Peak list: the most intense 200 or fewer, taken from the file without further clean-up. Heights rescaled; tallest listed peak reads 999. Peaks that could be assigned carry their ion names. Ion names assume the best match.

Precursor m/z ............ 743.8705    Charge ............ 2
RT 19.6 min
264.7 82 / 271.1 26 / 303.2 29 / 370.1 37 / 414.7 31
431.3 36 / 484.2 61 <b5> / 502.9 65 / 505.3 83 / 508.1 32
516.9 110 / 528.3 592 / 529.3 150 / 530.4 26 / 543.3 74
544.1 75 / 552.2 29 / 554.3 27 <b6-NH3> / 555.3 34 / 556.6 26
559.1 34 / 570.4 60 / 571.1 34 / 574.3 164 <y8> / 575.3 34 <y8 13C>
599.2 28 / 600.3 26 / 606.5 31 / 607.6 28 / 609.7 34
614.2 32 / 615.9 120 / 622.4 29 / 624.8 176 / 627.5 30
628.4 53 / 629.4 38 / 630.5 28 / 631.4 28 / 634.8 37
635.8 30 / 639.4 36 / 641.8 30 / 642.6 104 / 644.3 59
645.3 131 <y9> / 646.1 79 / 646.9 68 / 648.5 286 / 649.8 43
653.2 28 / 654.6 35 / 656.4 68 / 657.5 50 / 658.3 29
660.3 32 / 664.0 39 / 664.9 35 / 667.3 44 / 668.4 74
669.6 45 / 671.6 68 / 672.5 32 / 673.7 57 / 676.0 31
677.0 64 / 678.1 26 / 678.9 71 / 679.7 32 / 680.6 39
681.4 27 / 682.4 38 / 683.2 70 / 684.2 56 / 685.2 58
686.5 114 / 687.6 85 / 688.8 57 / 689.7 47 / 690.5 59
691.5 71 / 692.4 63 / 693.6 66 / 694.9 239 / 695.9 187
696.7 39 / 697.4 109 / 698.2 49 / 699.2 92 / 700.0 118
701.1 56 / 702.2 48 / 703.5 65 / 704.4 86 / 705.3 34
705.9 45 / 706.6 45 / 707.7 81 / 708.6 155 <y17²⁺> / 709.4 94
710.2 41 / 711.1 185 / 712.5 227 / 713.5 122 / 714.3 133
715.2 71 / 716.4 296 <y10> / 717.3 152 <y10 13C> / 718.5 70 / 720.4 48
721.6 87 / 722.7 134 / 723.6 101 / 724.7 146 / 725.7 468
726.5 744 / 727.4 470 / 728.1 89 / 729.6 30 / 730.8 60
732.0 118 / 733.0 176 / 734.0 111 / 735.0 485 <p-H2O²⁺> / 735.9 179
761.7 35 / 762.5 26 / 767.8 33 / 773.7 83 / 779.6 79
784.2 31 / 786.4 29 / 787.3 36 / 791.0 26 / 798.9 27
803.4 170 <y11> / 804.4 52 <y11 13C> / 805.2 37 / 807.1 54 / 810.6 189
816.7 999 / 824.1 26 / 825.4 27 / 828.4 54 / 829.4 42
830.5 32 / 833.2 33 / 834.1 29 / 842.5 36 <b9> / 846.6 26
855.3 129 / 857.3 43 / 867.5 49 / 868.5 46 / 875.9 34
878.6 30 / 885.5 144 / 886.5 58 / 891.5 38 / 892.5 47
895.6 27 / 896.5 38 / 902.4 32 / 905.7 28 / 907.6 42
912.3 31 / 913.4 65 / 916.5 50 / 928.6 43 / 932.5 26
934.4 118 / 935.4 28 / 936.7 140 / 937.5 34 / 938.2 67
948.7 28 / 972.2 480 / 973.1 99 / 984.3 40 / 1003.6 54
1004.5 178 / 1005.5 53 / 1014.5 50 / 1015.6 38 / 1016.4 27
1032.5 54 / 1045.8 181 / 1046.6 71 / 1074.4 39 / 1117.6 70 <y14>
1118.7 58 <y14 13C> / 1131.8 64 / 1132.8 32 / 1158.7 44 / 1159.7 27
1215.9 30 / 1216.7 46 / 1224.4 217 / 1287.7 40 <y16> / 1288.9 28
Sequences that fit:
  AQAVNSLSAAGGGGGGGR (confidence 90%)
Formula: C58H99N23O23
Calculated monoisotopic mass: 1485.7284 Da
Matched intensity: 11%
Backbone bonds with an ion: 8 of 17
Residues whose order the peaks leave open: A3-V4, S6-L7, G11-R18

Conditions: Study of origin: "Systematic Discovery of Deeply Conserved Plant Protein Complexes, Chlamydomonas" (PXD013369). Sample organism: Chlamydomonas reinhardtii. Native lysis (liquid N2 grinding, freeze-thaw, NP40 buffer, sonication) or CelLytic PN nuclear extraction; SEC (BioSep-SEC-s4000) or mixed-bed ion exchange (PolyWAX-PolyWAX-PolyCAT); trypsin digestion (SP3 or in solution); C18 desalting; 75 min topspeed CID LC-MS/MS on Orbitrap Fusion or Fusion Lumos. Sample conditions: run type: fraction series; material: whole cells; fraction: 50. Proteins were proteolysed with trypsin. The fragmentation method was CID. MS2 resolution: low (0.5 m/z tolerance).